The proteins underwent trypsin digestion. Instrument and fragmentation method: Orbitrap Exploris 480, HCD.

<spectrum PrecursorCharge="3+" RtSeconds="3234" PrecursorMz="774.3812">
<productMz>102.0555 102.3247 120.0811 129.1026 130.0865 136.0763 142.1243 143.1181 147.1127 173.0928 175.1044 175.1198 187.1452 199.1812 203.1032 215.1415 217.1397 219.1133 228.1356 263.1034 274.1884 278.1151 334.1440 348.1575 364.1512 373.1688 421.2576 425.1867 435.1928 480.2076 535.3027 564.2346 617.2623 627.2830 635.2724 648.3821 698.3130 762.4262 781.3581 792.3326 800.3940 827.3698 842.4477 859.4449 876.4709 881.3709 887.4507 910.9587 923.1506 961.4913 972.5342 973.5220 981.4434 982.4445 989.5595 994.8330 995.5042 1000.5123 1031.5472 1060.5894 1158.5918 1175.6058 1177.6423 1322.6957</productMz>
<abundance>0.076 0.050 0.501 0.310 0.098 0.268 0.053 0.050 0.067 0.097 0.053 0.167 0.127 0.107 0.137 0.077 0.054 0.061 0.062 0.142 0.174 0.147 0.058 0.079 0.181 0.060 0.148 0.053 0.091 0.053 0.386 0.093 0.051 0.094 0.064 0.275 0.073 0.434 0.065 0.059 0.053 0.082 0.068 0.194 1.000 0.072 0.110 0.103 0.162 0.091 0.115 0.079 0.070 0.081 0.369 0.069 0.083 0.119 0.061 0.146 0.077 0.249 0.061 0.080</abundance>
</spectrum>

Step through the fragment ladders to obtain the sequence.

The neutral mass of the precursor (m/z 774.3812, 3+) is 2320.122 Da.

Beginning at water plus a proton (19.018), read the y ions from the C-terminus:
y1 175.1198: +156.1020 = R
y2 274.1884: +99.0686 = V
y3 421.2576: +147.0692 = F
y4 535.3027: +114.0451 = N
y5 648.3821: +113.0794 = L/I
y6 762.4262: +114.0441 = N
y7 876.4709: +114.0447 = N
y8 989.5595: +113.0886 = L/I
y9 1060.5894: +71.0299 = A
y10 1175.6058: +115.0164 = D
Remainder from the last y ion to MH+: 1145.52 = unidentified residues

b ladder (N-terminus first), start = proton (1.007):
b2 203.1032: +202.0959 = a gap (could be A + M, or C + V, or T + T, in either order)
b4 480.2076: +277.1044 = a gap (could be N + Y, in either order)
b5 627.2830: +147.0754 = F
b6 698.3130: +71.0300 = A
b7 827.3698: +129.0568 = E

Given the precursor mass, the b ion at 827.3698 and the y ion at 1175.6058 break bonds that are 319.16 apart: a gap (could be R + Y, in either order)

So far the sequence reads <202.0959><277.1044>FAE<319.16>DALNNLNFVR, with masses in place of the unread parts. Any L could be I.

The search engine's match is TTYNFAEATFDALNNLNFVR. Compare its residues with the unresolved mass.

202.0959: TT, 202.095 by calculation
277.1044: YN, 277.106 by calculation
319.16: ATF, 319.153 by calculation
The peptide's calculated mass is 2320.112 Da.

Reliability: 99%
Peak identities: {"175.1198": "y1", "274.1884": "y2", "421.2576": "y3", "535.3027": "y4", "648.3821": "y5", "762.4262": "y6", "876.4709": "y7", "989.5595": "y8", "1060.5894": "y9", "1175.6058": "y10", "1322.6957": "y11", "203.1032": "b2", "480.2076": "b4", "627.2830": "b5", "698.3130": "b6", "827.3698": "b7", "859.4449": "y7-NH3", "972.5342": "y8-NH3", "1158.5918": "y10-NH3", "348.1575": "b3-H2O", "881.3709": "b8-NH3", "981.4434": "b9-H2O", "175.1044": "a2", "173.0928": "internal AT", "219.1133": "internal FA", "228.1356": "internal LN", "263.1034": "internal FD", "278.1151": "internal YN", "364.1512": "internal TFD", "425.1867": "internal YNF", "102.0555": "immonium E", "120.0811": "immonium F", "136.0763": "immonium Y", "982.4445": "b9-H2O iso1"}